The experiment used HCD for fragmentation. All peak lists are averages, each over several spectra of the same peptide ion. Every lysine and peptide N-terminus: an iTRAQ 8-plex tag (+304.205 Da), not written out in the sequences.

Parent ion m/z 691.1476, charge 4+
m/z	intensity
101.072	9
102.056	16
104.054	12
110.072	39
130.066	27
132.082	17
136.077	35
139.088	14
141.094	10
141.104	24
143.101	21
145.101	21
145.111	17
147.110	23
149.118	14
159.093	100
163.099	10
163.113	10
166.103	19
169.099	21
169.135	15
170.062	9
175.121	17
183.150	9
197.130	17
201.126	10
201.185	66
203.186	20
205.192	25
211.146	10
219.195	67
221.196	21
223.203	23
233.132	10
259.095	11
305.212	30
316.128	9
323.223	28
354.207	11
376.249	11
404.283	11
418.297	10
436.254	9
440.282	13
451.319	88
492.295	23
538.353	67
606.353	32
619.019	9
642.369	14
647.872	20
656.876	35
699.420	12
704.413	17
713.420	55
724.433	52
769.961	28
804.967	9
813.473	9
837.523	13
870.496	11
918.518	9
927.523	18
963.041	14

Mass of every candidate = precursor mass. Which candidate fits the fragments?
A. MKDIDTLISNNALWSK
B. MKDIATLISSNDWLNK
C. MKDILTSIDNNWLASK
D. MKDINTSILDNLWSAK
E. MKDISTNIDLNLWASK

Option A. Matched b and y ions: 14 for A, 3 for B, 8 for C, 5 for D and 6 for E.

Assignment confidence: 99%
Peak labels: M immonium 104.054 | W immonium 159.093 | internal IS 201.126 | cleaved tag 305.212 | internal SNN 316.128 | y(3)-NH3 2+ 354.207 | b(1) 436.254 | y(1) 451.319 | b(3) 2+ 492.295 | y(2) 538.353 | b(5) 2+ 606.353 | b(6)-H2O 2+ 647.872 | b(6) 2+ 656.876 | b(7)-H2O 2+ 704.413 | b(7) 2+ 713.420 | y(3) 724.433 | b(8) 2+ 769.961 | b(9)-NH3 2+ 804.967 | b(9) 2+ 813.473 | y(4) 837.523 | b(10) 2+ 870.496 | b(11)-H2O 2+ 918.518 | b(11) 2+ 927.523 | b(12) 2+ 963.041